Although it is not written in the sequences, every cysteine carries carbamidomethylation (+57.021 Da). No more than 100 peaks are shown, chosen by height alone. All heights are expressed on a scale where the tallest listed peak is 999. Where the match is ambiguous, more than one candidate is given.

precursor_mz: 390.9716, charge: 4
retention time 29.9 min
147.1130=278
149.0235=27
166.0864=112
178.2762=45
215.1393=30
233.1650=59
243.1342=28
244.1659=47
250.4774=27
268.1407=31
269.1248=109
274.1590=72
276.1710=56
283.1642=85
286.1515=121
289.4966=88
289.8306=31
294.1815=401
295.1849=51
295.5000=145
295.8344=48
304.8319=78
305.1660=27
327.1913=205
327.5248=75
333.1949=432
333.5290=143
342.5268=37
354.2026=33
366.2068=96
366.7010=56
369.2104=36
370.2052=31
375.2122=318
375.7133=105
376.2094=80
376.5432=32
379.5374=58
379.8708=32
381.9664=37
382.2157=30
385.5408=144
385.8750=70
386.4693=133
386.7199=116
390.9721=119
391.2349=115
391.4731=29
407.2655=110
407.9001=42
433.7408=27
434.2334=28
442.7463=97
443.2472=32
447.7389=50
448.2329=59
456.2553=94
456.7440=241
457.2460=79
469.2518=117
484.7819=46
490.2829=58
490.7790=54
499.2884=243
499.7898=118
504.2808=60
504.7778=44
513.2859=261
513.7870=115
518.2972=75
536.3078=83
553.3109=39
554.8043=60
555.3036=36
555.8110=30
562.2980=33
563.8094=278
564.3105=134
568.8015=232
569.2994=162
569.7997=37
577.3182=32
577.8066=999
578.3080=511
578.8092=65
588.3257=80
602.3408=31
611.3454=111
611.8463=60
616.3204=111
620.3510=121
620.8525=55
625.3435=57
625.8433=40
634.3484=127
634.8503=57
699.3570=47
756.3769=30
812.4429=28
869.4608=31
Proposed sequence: ERIGHRYIEIFK (very high, 99%)
Modified residues: none; Monoisotopic mass: 1559.8572 Da; Error: +0.0 ppm; Matched intensity: 59%; Backbone bonds with an ion: 9 of 11; Observed mass: 1559.857 Da; Order taken from the database: E1-R2, I3-G4
Peak labels: 577.8066 -> b_9^2 | 578.3080 -> b_9^2 13C | 294.1815 -> y_2 | 375.2122 -> b_6^2 | 147.1130 -> y_1 | 513.2859 -> b_8^2 | 456.7440 -> b_7^2 | 568.8015 -> b_9-18^2 | 569.2994 -> b_9-18^2 13C | 385.5408 -> b_9^3 | 386.4693 -> prec-18^4 | 634.3484 -> b_10^2 | 286.1515 -> b_2 | 390.9721 -> prec^4 | 386.7199 -> prec-18^4 13C | 513.7870 -> b_8^2 13C | 407.2655 -> y_3 | 269.1248 -> b_2-17 | 375.7133 -> b_6^2 13C | 366.2068 -> b_6-18^2 | 456.2553 -> b_4 | 536.3078 -> y_4 | 457.2460 -> b_7^2 13C | 304.8319 -> b_7^3 | 518.2972 -> y_4-18 | 385.8750 -> b_9^3 13C | 578.8092 -> b_9^2 13C2 | 504.2808 -> b_8-18^2 | 448.2329 -> b_7-17^2 | 625.3435 -> b_10-18^2 | 634.8503 -> b_10^2 13C | 366.7010 -> b_6-17^2 | 276.1710 -> y_2-18 | 295.1849 -> y_2 13C | 447.7389 -> b_7-18^2 | 484.7819 -> y_7^2 | 504.7778 -> b_8-18^2 13C | 625.8433 -> b_10-18^2 13C | 553.3109 -> y_8^2 | 569.7997 -> b_9-18^2 13C2 | 342.5268 -> b_8^3 | 369.2104 -> y_8^3 | 562.2980 -> int RYIE | 268.1407 -> b_2-18 | 215.1393 -> int IE-28 | 243.1342 -> int IE | 250.4774 -> b_6^3 | 305.1660 -> b_7^3 13C

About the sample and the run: Species listed for the study: Homo sapiens and Mus musculus. Sample details: genotype: JMJD5 catalytically dead mutant. The protease used was trypsin. For these measurements the instrument was Orbitrap Fusion Lumos and fragmentation was done by HCD.